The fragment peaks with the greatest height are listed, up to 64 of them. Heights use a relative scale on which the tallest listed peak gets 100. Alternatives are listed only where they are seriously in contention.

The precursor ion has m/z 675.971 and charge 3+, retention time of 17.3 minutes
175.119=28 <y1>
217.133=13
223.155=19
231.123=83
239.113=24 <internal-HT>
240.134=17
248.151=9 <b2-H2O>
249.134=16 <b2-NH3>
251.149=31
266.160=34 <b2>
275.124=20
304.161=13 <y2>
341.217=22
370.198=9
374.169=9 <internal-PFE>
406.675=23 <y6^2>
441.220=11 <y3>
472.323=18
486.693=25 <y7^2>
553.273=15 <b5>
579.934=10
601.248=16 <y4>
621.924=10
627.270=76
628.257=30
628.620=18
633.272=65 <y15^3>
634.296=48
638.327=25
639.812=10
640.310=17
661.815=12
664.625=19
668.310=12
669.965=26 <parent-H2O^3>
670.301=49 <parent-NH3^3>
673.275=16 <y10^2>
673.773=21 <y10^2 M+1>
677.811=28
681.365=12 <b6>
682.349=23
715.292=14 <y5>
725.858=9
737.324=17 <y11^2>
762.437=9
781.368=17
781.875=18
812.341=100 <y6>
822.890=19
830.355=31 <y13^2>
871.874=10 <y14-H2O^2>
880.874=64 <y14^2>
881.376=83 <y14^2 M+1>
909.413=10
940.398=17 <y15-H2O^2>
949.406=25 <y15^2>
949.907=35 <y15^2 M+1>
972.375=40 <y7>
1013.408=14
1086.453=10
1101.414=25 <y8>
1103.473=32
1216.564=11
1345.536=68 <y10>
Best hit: KHTGEKPFEC[Carbamidomethyl]PNC[Carbamidomethyl]HER (99%)
Elemental formula: C84H128N28O27S2
Share of listed intensity explained: 57%
Backbone bonds with an ion: 13 of 15
From protein: Zinc finger protein 131 (ZNF131, P52739)
Location: 349-364
Organism: Homo sapiens

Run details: The sample was obtained from Homo sapiens. The proteins were cleaved with trypsin. The technique used to fragment the peptides was HCD.